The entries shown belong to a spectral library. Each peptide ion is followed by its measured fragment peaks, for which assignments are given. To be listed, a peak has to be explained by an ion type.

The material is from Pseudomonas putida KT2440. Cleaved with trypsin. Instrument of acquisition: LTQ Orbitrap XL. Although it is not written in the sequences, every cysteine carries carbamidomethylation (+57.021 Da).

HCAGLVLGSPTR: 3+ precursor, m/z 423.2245
MZ=110.071|INT=1200 (imm H)
MZ=175.118|INT=1500 (y1)
MZ=221.625|INT=244 (y4-H2O^2)
MZ=298.097|INT=1381 (b2)
MZ=356.192|INT=262 (y3-NH3)
MZ=373.217|INT=1671 (y3)
MZ=426.157|INT=1139 (b4)
MZ=460.250|INT=1486 (y4)
MZ=499.265|INT=287 (y5-H2O)
MZ=511.241|INT=969 (a5)
MZ=517.272|INT=9999 (y5)
MZ=539.239|INT=6911 (b5)
MZ=610.314|INT=546 (a6)
MZ=630.355|INT=3914 (y6)
MZ=638.306|INT=4530 (b6)
Certainty: 0.99